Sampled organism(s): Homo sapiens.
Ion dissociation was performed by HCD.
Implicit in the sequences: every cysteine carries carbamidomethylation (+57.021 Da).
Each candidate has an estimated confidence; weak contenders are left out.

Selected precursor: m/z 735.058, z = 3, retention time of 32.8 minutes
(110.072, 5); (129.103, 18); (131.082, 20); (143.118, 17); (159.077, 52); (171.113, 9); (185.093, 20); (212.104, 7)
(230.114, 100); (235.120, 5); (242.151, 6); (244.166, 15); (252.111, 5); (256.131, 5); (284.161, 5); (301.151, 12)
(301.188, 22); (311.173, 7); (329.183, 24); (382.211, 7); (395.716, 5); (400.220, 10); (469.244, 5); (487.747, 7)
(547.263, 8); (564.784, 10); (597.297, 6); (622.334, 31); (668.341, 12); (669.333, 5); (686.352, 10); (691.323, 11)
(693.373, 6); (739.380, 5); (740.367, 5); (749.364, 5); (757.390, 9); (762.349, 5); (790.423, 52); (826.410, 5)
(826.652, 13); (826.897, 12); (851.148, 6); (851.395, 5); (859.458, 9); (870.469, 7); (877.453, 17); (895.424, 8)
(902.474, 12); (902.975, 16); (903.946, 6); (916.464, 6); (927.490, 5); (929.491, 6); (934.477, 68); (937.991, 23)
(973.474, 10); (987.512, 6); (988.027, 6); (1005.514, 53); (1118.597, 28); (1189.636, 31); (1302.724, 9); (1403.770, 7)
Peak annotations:
| m/z | ion |
|---|---|
| 110.072 | H immonium |
| 129.103 | y1-H2O |
| 131.082 | a2 |
| 143.118 | internal-AV-CO |
| 159.077 | b2 |
| 171.113 | internal-AV |
| 185.093 | internal-SP |
| 212.104 | b3-H2O |
| 230.114 | b3 |
| 235.120 | internal-HP |
| 242.151 | internal-AAV |
| 244.166 | y2 |
| 256.131 | internal-SPA |
| 301.151 | internal-AQT |
| 301.188 | a4 |
| 311.173 | b4-H2O |
| 329.183 | b4 |
| 382.211 | b5-H2O |
| 395.716 | y8++ |
| 400.220 | b5 |
| 469.244 | b6-H2O |
| 547.263 | internal-PAPSGH |
| 622.334 | y6 |
| 693.373 | y7 |
| 790.423 | y8 |
| 877.453 | y9 |
| 902.474 | y20++ |
| 902.975 | y20++ isotope |
| 916.464 | y10-H2O |
| 934.477 | y10 |
| 937.991 | y21++ |
| 1005.514 | y11 |
| 1118.597 | y12 |
| 1189.636 | y13 |
| 1302.724 | y14 |
| 1403.770 | y15 |
Hits:
1. SAAVASGGAQTLALAGSPAPSGHPK, very high
Modifications: none | Formula: C94H155N29O32 | Calculated mass: 2202.1393 Da | Matched intensity: 78% | Protein: Opioid growth factor receptor (OGFR, Q9NZT2) | Protein positions: 468-492 | Order taken from the database: S1-A2, S6-Q10, P20-H23, P24-K25